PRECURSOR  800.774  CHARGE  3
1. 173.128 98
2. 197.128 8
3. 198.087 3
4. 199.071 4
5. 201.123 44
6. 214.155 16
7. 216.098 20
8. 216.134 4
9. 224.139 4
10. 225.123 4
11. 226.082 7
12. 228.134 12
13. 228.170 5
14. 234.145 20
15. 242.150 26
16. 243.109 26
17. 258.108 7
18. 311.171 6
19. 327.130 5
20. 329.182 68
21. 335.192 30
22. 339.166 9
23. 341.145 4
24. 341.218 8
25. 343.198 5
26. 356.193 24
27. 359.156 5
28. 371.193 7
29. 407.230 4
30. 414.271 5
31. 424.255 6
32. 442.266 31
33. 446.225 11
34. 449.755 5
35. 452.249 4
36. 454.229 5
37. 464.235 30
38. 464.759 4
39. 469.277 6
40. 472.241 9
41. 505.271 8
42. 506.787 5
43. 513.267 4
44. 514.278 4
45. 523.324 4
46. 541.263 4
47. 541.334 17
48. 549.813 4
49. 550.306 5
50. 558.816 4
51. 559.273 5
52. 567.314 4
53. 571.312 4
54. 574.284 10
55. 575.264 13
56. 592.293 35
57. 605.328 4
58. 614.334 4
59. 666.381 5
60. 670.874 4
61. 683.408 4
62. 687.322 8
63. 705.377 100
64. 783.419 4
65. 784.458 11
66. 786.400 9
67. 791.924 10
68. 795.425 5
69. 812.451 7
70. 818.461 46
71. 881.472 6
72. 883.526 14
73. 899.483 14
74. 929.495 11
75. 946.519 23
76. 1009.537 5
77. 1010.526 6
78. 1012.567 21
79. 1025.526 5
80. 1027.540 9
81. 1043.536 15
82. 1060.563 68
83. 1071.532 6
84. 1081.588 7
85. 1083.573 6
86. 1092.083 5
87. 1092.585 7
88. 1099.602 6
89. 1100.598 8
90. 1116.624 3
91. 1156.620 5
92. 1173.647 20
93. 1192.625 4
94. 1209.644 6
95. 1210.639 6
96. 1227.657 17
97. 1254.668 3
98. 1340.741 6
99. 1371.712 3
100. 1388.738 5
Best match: TVQIVKDVESQINQILQETSK (prob. 99%)
Modified residues: none
Molecular formula: C103H178N28O37
Calculated monoisotopic mass: 2399.2908 Da
Intensity explained: 84%
Bonds covered: 17 of 20
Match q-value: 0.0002
Protein's organism: Acetivibrio thermocellus
Order not fixed by the main ion series: T1-V2, K6-D7, S20-K21
Fragment assignments: 173.128 a2, 198.087 int(SQ-18), 201.123 b2, 214.155 int(QI-28), 216.098 int(SQ), 216.134 y2-18, 228.134 int(VQ), 228.170 int(VK), 234.145 y2, 242.150 int(QI), 243.109 int(NQ), 258.108 int(QE), 311.171 b3-18, 329.182 b3, 335.192 y3, 341.145 int(QET-18), 341.218 int(VQI), 343.198 int(VKD), 356.193 int(QIN), 359.156 int(QET), 371.193 int(LQE), 414.271 a4, 424.255 b4-18, 442.266 b4, 446.225 y4-18, 464.235 y4, 464.759 y8-18^2, 469.277 int(INQI), 472.241 int(KDVE), 506.787 b9^2, 523.324 b5-18, 541.334 b5, 550.306 b10^2, 574.284 y5-18, 575.264 y5-17, 592.293 y5, 605.328 b11-18^2, 614.334 b11^2, 670.874 b12^2, 705.377 y6, 783.419 b14-17^2, 784.458 b7, 791.924 b14^2, 818.461 y7, 883.526 b8, 929.495 y8-17, 946.519 y8, 1012.567 b9, 1043.536 y9-17, 1060.563 y9, 1081.588 b10-18, 1092.083 y19-17^2, 1092.585 y19-17^2 isotope, 1099.602 b10, 1100.598 y19^2, 1156.620 y10-17, 1173.647 y10, 1209.644 b11-18, 1210.639 b11-17, 1227.657 b11, 1340.741 b12, 1371.712 y12-17, 1388.738 y12

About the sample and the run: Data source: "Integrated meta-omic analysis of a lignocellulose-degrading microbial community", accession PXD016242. Sample conditions: organism: SEM1b microbial consortium (Ruminiclostridium thermocellum, Coprothermobacter proteolyticus, Methanothermobacter thermautotrophicus and others); material: cells from culture; medium: spruce cellulose medium; time: 23 h. enzyme=trypsin. The peptide ions were fragmented by HCD; the mass spectrometer was Q Exactive.